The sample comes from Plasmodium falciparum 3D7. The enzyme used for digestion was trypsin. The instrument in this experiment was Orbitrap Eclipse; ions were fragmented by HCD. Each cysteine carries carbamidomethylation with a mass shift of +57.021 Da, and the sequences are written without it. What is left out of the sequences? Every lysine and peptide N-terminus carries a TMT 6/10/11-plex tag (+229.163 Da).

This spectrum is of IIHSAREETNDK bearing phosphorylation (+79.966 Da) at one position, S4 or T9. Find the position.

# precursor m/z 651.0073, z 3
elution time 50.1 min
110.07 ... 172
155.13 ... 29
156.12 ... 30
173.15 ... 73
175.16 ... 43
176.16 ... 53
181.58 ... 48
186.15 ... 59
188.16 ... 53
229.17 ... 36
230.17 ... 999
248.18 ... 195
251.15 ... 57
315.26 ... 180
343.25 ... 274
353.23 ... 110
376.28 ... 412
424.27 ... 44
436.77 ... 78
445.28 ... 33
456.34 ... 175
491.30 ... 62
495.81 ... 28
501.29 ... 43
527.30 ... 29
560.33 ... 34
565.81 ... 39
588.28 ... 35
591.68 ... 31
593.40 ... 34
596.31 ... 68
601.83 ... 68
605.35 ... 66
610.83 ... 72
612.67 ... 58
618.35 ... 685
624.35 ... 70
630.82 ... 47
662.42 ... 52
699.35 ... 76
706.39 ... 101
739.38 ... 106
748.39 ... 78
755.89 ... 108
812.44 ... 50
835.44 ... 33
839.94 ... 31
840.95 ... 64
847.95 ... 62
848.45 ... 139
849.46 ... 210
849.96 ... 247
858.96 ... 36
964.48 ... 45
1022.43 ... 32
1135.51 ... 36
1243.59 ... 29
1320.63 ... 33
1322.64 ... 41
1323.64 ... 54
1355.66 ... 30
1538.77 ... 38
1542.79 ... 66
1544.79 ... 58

Ion evidence (y8^2 at 596.31, y4 at 706.39 and y6 at 964.48) fits S4, not T9. The site turns out to be S4: IIHS[+79.9663]AREETNDK.

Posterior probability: 99%
Labelled peaks:
110.07,imm. H
230.17,cleaved tag
251.15,int(IH)
315.26,a1
343.25,b1
376.28,y1
445.28,b6-H3PO4^2
456.34,b2
491.30,y2
593.40,b3
596.31,y8^2
605.35,y3
618.35,p-H3PO4^3
630.82,y9-H3PO4^2
662.42,b4-H3PO4
699.35,y10-H3PO4^2
706.39,y4
739.38,b11-H3PO4^2
755.89,y11-H3PO4^2
835.44,y5
964.48,y6